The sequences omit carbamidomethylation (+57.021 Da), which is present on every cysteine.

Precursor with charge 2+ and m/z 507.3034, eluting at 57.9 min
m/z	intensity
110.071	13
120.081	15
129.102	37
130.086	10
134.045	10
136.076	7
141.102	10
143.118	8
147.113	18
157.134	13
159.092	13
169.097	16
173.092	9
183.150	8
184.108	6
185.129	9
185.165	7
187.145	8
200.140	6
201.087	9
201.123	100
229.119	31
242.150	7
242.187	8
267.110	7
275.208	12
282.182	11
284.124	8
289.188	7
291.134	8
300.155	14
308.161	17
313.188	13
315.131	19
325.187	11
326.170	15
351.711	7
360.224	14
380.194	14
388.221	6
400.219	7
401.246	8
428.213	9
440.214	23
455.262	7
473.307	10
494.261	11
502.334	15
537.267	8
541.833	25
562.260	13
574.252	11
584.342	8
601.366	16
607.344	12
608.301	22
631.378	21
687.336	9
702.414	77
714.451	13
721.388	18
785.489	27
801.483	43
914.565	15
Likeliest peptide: DIALQIAAAK
Match confidence: secure, 99%
Molecular formula: C45H80N12O14 | Theoretical neutral mass: 1012.5917 Da | Bonds covered: 7 of 9 | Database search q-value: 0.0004 | Neutral mass: 1012.592 Da | Order taken from the database: D1-I2
Ions assigned:
y1-H2O	129.10
y1-NH3	130.09
y1	147.11
y2-H2O	200.14
a2	201.12
b2	229.12
y3	289.19
b3	300.16
internal-ALQ	313.19
y4	360.22
y5	473.31
y6-NH3	584.34
y6	601.37
y7	714.45
y8	785.49

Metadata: Enzymatic digestion was performed using trypsin. The fragmentation method was HCD, and the measurements were made on Orbitrap Exploris 480.